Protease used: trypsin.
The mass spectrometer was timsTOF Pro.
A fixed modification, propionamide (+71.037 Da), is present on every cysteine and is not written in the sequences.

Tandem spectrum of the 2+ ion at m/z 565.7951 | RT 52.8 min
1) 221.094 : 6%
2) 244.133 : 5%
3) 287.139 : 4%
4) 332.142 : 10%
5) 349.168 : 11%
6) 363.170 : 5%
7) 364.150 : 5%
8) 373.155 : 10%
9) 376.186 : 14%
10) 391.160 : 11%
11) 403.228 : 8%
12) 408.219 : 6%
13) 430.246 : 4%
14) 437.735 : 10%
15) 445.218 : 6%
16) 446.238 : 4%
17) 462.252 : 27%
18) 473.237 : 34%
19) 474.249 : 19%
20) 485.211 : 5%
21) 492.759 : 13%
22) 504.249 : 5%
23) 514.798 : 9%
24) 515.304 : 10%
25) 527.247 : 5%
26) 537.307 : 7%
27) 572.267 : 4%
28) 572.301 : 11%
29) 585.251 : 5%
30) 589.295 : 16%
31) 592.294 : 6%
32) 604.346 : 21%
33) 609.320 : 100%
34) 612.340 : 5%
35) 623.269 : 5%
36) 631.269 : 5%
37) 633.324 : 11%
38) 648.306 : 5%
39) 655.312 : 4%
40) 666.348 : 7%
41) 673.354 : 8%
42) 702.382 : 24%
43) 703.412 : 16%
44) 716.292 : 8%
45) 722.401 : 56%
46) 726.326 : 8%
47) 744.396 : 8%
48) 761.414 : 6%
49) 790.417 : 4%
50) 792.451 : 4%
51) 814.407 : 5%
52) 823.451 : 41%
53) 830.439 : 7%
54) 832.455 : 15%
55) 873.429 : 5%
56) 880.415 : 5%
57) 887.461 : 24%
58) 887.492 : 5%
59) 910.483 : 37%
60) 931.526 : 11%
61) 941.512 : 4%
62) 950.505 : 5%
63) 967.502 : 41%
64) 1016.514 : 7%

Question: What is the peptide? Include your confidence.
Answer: YGSTLFLCR
P(correct): 0.90

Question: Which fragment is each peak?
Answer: 609.320 is y4; 722.401 is y5; 967.502 is y8; 823.451 is y6; 910.483 is y7; 462.252 is y3; 349.168 is y2; 391.160 is b4-H2O; 332.142 is y2-NH3; 403.228 is y6-H2O^2; 592.294 is y4-NH3; 445.218 is y3-NH3; 221.094 is b2; 504.249 is b5-H2O

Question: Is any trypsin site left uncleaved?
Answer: Zero.

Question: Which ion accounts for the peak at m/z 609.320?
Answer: m/z 609.320 is identified as y4, representing the last 4 residues (FLCR), charge 1+.